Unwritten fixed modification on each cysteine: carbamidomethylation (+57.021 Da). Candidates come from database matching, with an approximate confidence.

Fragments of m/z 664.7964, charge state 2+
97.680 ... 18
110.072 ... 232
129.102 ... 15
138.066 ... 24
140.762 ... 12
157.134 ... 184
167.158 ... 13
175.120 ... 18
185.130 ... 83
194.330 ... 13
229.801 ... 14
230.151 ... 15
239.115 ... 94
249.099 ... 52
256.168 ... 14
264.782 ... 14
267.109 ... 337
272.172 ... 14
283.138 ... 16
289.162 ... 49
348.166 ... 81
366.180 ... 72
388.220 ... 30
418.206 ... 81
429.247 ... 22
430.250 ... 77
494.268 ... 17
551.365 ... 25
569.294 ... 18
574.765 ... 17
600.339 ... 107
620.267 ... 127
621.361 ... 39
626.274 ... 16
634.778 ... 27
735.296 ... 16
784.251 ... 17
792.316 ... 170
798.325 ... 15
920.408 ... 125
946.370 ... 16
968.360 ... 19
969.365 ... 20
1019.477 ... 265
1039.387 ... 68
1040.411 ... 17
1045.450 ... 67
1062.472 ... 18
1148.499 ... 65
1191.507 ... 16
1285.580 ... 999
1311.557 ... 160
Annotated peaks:
267.109: b2+
110.072: imm H
792.316: y7+
620.267: y5+
239.115: a2+
418.206: y3+
348.166: b3-H2O+
366.180: b3+
1045.450: y9-NH3+
249.099: b2-H2O+
289.162: y2+
175.120: y1+
1062.472: y9+
735.296: y6+
1191.507: y10+
Rank 1: HEVK(carb)GDSDENR
Conf.: high, 90%
Intensity explained: 35%
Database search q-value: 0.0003
Stretches of unproven order: S7-D8

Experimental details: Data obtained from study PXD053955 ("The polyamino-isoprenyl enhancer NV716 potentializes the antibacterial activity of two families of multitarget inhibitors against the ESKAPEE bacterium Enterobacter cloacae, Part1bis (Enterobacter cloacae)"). The sample under study is from Enterobacter cloacae. The protease used was trypsin. Mass spectrometer: Q Exactive Plus. The software merged each recognised isotope cluster into one peak at charge 1.